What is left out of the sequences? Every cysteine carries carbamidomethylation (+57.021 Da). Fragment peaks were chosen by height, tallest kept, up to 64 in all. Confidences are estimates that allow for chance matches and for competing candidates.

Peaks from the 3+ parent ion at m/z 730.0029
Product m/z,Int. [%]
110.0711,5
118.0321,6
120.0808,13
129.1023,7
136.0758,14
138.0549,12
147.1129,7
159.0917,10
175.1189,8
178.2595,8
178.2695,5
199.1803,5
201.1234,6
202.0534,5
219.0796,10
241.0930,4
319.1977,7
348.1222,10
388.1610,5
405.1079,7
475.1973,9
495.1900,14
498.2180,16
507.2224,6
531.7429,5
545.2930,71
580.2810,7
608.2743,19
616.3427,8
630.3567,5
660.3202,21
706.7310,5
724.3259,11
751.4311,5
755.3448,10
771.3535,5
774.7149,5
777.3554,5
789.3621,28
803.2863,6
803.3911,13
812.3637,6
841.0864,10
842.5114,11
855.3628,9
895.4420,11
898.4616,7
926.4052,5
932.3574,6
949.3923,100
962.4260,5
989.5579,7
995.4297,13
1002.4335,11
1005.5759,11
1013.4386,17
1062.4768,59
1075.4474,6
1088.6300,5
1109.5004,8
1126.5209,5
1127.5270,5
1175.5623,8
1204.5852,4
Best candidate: AM[+15.9949]EFIFGNSLICEDPETAK
Estimated probability: 99%
Mods: oxidation on M2
Formula: C95H146N22O33S2
Mass error: +0.2 ppm
Share of listed intensity explained: 66%
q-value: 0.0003
From protein: Structural maintenance of chromosomes protein 2 (SMC2, P38989)
Protein positions: 621-639
Protein's organism: Saccharomyces cerevisiae
Precursor neutral mass: 2186.987 Da
Order taken from the database: A1-M2, P15-E16, T17-A18
Peak identities: y1 at 147.1129 | y3 at 319.1977 | y5 at 545.2930 | y6 at 660.3202 | y7 at 789.3621 | y8 at 949.3923 | y8^2+ at 475.1973 | y9 at 1062.4768 | y9^2+ at 531.7429 | y10 at 1175.5623 | b2 at 219.0796 | b3 at 348.1222 | b4 at 495.1900 | b5 at 608.2743 | b6 at 755.3448 | b7 at 812.3637 | b8 at 926.4052 | b9 at 1013.4386 | b10 at 1126.5209 | y1-18 at 129.1023 | y2-17 at 201.1234 | y7-18 at 771.3535 | y8-17 at 932.3574 | b9-18 at 995.4297 | b10-17 at 1109.5004 | a5 at 580.2810 | parent-17^3+ at 724.3259 | CED internal at 405.1079 | immonium F at 120.0808 | b10 isotope at 1127.5270

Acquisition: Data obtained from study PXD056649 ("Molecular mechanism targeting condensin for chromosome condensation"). Origin (species): Saccharomyces cerevisiae. Purified proteins crosslinked with BS3 (or EDC/NHS), resolved by SDS-PAGE, bands reduced, alkylated, digested with GluC plus trypsin or trypsin only; EASY-Spray 50 cm C18 nanoLC, Orbitrap Fusion Lumos, high/high MS and MS2 in Orbitrap. Recorded for this sample: material: recombinant full-length Sgo1 with condensin holo-complex; treatment: BS3 crosslinking; extract: gel band, GluC then trypsin digest. Proteolysis: trypsin. Analysis was carried out on Orbitrap Fusion Lumos.